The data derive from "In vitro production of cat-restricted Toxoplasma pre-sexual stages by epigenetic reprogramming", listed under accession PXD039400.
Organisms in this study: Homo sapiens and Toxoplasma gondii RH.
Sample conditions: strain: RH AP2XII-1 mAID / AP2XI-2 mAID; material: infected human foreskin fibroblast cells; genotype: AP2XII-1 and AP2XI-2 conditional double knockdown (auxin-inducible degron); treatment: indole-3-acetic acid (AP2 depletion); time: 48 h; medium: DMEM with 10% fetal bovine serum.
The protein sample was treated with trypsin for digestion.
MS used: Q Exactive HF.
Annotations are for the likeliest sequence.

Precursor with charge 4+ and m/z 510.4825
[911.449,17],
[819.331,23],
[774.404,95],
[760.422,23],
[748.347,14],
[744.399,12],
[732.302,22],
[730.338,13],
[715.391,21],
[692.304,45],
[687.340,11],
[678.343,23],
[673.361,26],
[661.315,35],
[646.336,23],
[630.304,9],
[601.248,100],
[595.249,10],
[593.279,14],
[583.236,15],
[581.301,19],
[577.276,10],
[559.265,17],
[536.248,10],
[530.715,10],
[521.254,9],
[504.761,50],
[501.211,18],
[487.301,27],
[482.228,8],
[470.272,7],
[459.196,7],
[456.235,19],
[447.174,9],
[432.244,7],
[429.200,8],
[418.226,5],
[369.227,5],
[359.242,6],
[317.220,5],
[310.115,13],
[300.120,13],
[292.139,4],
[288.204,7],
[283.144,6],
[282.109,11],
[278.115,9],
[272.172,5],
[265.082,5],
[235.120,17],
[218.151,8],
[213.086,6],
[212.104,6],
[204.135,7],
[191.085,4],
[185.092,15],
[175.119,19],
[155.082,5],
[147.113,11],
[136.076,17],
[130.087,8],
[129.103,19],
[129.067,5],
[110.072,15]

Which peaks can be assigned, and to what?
{"int. PGHHGD": 601.248, "y7": 774.404, "y9²⁺": 504.761, "int. PHLNDD": 692.304, "y6": 661.315, "y1-H2O": 129.103, "y8²⁺": 456.235, "a2": 185.092, "imm H": 110.072, "int. HGD": 310.115, "b3": 300.120, "b3-H2O": 282.109, "y1": 147.113, "int. PHLND": 577.276, "int. HHGD": 447.174, "y1-NH3": 130.087, "y2": 218.151, "int. PGHH": 429.200, "y4": 432.244, "b2": 213.086, "y3": 317.220, "int. PGH": 292.139}

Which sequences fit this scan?
DPSMPGHHGDPHLNDDVAK
Estimated confidence: 0.99

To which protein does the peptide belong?
Choline kinase, putative (BN1205_011680, B9QIG6, Toxoplasma gondii), residues 96 to 114.